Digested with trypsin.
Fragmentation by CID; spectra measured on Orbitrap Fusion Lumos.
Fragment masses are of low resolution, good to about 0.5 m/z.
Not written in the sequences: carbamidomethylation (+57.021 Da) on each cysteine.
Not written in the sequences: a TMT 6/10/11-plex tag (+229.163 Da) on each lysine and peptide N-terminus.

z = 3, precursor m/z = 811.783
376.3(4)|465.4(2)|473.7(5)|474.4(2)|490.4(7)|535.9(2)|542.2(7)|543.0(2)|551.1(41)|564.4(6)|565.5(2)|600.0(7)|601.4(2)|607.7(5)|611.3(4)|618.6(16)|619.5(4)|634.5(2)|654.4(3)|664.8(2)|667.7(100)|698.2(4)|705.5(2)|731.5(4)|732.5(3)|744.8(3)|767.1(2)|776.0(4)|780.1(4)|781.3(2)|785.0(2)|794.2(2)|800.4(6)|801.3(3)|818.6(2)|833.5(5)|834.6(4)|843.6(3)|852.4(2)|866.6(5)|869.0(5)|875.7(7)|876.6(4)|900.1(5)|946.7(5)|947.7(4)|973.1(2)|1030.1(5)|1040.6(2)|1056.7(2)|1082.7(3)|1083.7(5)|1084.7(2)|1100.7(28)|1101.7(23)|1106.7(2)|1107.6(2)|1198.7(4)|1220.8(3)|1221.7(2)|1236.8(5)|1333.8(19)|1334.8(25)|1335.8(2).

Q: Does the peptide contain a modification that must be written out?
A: Negative.

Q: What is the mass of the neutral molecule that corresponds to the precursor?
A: Evaluating 3 × (m/z − 1.00728) gives 2432.327 Da.

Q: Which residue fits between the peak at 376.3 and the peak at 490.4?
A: The gap comes to 114.1. The residue that fits is asparagine (N), residue mass 114.0.

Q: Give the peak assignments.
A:
y1 +K 376.3
y2 +N 490.4
y3 +Q 618.6
y4 +L 731.5
y5 +S 818.6
y6 +G 875.7
y8 +PQ 1100.7
y8(2+) 551.1
b3 +YLQ 634.5
b4 +A 705.5
b5 +Q 833.5
b6 +L 946.7
b7 +C 1106.7
b8 +N 1220.8
b9 +L 1333.8
b9(2+) 667.7
b11(2+) +PQ 780.1
y3-17 601.4
y3 isotope 619.5
y6 isotope 876.6
b6 isotope 947.7
y8 isotope 1101.7
b8 isotope 1221.7

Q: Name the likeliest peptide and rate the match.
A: {"YLQAQLCNLPQGSLQNK": "99%"}

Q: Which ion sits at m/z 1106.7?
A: You are looking at b7 at m/z 1106.7, which corresponds to the first 7 residues (YLQAQLC), charge 1+.

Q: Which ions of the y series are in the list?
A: y1, y2, y3, y4, y5, y6 and y8.

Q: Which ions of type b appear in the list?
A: b3, b4, b5, b6, b7, b8, b9 and b11.

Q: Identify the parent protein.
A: Lysine-specific demethylase 6A (KDM6A, O15550), residues 396 to 412.